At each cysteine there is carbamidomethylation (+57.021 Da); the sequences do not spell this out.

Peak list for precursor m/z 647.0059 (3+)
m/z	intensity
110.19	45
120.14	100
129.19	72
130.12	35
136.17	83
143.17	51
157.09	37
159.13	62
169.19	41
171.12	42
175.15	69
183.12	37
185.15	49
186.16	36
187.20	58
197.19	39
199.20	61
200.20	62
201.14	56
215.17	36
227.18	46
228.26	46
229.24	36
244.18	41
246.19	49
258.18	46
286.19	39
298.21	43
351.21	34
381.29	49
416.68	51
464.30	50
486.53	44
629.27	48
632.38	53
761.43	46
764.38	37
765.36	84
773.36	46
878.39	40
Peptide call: HVGVAPAEAASALGSFIN(deam)AR
How sure: 0.85
Other possibilities: none
PTMs: deamidation on N18
Molecular formula: C85H135N25O27
Monoisotopic mass: 1937.9959 Da
Matched intensity: 33%
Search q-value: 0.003
Neutral mass: 1937.996 Da
Stretches of unproven order: H1-V4, P6-A7, A9-A12, G14-N18
Fragment annotation: 110.19 = H immonium; 120.14 = F immonium; 157.09 = y1-H2O; 175.15 = y1; 197.19 = b4^2+; 246.19 = y2; 381.29 = b8^2+; 464.30 = b5; 632.38 = b7; 761.43 = b8; 765.36 = y7; 878.39 = y8

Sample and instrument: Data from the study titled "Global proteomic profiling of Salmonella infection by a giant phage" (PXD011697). Sampled organism(s): Salmonella phage SPN3US. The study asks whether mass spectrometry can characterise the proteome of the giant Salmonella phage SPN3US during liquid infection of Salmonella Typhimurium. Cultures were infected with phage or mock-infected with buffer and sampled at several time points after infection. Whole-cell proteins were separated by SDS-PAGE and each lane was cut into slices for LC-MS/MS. Recorded for this sample: material: cells; medium: M9CA medium with glucose. The digesting enzyme was trypsin. Measurements were performed with Orbitrap Fusion Lumos as the instrument. MS2 resolution: low (0.5 m/z tolerance).